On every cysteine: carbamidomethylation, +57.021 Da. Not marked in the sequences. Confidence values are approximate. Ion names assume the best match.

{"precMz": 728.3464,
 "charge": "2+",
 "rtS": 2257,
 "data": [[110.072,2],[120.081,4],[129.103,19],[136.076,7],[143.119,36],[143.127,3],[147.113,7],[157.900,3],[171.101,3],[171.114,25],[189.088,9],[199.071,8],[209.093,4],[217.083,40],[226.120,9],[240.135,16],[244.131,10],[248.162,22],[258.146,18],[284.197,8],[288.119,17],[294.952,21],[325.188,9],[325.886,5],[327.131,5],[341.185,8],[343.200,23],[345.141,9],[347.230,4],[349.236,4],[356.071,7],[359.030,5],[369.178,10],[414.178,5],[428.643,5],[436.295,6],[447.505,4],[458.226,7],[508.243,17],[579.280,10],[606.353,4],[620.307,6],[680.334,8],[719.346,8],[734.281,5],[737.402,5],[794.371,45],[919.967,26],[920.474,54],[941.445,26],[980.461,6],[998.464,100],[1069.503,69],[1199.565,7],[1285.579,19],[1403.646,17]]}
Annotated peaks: immonium F = 120.081; y_1-H2O = 129.103; a_2 = 143.119; y_1 = 147.113; b_2 = 171.114; internal SE-CO = 189.088; internal SE-H2O = 199.071; internal SE = 217.083; b_3-H2O = 240.135; y_2 = 248.162; b_3 = 258.146; internal SEA = 288.119; internal SEAG = 345.141; y_3 = 347.230; b_4-H2O = 369.178; b_5 = 458.226; prec-H2O++ = 719.346; y_7 = 794.371; y_8 = 941.445; y_9-H2O = 980.461; y_9 = 998.464; y_10 = 1069.503; y_12 = 1285.579
Rank 1: GLSEAGFN(deam)TACVTK [99%]
Modified residues: deamidation on N8
Explained intensity: 63%
Backbone bonds with an ion: 9 of 13
Order not fixed by the main ion series: G1-L2, N8-C11

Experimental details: The sample was taken from Homo sapiens. The peptide ions were fragmented by HCD.